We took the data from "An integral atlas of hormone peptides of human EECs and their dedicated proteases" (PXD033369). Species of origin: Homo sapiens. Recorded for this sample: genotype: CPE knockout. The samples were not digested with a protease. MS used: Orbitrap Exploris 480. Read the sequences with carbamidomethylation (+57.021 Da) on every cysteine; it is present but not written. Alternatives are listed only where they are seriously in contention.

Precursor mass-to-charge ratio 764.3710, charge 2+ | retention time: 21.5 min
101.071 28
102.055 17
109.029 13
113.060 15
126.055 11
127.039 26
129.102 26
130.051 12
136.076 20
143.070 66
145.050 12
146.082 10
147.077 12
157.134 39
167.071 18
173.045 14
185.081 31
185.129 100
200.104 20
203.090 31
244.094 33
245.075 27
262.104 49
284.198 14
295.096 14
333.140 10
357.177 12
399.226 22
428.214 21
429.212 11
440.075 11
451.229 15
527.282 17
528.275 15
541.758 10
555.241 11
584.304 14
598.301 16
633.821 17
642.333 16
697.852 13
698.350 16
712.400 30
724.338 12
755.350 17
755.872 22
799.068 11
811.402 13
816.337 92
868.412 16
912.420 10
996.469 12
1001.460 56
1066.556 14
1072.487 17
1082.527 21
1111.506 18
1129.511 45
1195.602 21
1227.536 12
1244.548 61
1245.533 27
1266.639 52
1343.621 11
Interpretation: LAVDGAGKPGAEEAQD, 99%
Mods: none; Calculated mass: 1526.7213 Da; Mass error: +4.0 ppm; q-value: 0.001; Protein: Chromogranin-A (CHGA, P10645); Precursor neutral mass: 1526.727 Da; Residues the ladder does not order: L1-A2, P9-E12
Labelled peaks: 101.071 (imm Q), 102.055 (imm E), 157.134 (a2), 185.129 (b2), 200.104 (int AQ), 244.094 (y2-18), 245.075 (y2-17), 262.104 (y2), 284.198 (b3), 333.140 (y3), 399.226 (b4), 527.282 (b6), 555.241 (int PGAEEA), 584.304 (b7), 598.301 (b13(2+)), 633.821 (b14(2+)), 697.852 (b15(2+)), 698.350 (b15(2+) M+1), 712.400 (b8), 816.337 (y8), 1001.460 (y10), 1066.556 (b12), 1072.487 (y11), 1111.506 (y12-18), 1129.511 (y12), 1195.602 (b13), 1227.536 (y13-17), 1244.548 (y13), 1266.639 (b14), 1343.621 (y14)